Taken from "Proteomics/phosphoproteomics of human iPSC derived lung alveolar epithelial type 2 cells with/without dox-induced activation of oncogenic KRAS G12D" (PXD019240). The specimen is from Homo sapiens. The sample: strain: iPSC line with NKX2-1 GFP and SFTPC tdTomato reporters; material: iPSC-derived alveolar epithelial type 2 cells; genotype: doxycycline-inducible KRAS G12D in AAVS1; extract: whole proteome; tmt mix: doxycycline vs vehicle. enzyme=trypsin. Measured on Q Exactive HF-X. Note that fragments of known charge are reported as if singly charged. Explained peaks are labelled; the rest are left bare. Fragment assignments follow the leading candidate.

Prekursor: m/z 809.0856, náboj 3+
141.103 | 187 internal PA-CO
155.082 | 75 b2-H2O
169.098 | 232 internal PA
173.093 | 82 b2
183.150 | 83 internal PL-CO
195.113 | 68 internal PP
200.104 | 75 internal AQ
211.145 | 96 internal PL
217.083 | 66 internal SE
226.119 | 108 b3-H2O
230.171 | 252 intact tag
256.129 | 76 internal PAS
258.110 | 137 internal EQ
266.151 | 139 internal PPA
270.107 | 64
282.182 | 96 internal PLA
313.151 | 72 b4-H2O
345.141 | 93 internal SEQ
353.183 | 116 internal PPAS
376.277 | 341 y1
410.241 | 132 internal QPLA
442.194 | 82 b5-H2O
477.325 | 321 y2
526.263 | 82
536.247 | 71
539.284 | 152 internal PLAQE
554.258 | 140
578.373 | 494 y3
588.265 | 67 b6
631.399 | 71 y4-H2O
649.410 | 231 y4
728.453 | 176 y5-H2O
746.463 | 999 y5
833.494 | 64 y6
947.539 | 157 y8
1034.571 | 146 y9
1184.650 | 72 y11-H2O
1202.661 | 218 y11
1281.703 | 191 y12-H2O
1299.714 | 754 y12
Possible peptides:
1) ATASEQPLAQEPPASGGSPATTK[+229.1629] [high, 99%]
Calculated monoisotopic mass: 2424.2335 Da
Explained intensity: 95%
Cleavages seen: 12 of 22
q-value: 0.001